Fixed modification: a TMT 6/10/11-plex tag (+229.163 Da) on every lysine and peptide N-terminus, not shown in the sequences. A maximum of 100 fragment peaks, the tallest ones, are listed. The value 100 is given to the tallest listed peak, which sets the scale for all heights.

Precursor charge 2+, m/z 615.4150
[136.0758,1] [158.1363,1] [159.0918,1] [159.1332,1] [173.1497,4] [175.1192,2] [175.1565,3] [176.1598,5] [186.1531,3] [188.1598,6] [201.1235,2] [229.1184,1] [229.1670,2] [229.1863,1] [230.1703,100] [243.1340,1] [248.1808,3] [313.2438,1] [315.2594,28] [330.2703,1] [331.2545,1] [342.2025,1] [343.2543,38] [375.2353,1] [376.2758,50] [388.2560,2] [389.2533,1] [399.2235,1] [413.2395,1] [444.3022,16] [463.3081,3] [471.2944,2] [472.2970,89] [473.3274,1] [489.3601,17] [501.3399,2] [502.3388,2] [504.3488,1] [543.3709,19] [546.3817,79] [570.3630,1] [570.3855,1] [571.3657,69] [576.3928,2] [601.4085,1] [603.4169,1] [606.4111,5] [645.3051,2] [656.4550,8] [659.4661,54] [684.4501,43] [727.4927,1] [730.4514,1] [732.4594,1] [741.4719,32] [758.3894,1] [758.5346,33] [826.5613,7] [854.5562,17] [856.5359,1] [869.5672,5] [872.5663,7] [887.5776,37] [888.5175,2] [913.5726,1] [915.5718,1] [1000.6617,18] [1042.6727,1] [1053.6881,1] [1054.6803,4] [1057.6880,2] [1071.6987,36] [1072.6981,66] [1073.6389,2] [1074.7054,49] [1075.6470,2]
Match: LEVIGLK, 99%
Monoisotopic mass: 1228.8161 Da
Precursor mass error: -0.5 ppm
Intensity explained: 74%
Source protein: GH05617p (Dmel\CG5783, Q9VJ98)
Precursor neutral mass: 1228.815 Da
Order not shown by the fragments: none
Labelled peaks: 201.1235 is int(EV-CO) | 229.1184 is int(EV) | 230.1703 is whole tag | 315.2594 is a1 | 342.2025 is int(EVI) | 343.2543 is b1 | 376.2758 is y1 | 399.2235 is int(EVIG) | 444.3022 is a2 | 472.2970 is b2 | 489.3601 is y2 | 543.3709 is a3 | 546.3817 is y3 | 571.3657 is b3 | 606.4111 is p-H2O 2+ | 656.4550 is a4 | 659.4661 is y4 | 684.4501 is b4 | 741.4719 is b5 | 758.5346 is y5 | 826.5613 is a6 | 854.5562 is b6 | 869.5672 is y6-H2O | 887.5776 is y6

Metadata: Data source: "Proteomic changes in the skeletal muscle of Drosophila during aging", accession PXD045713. Taxonomy: Drosophila melanogaster. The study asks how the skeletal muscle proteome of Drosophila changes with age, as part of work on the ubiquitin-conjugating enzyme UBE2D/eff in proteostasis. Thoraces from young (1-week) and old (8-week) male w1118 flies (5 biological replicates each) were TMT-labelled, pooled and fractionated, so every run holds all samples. Sample details: run type: fraction series; strain: w1118; material: thorax (skeletal muscle), male; mixed conditions: age 1 week and 8 weeks; fraction: 11. Cleaved with trypsin. Instrument = Orbitrap Fusion; fragmentation = HCD.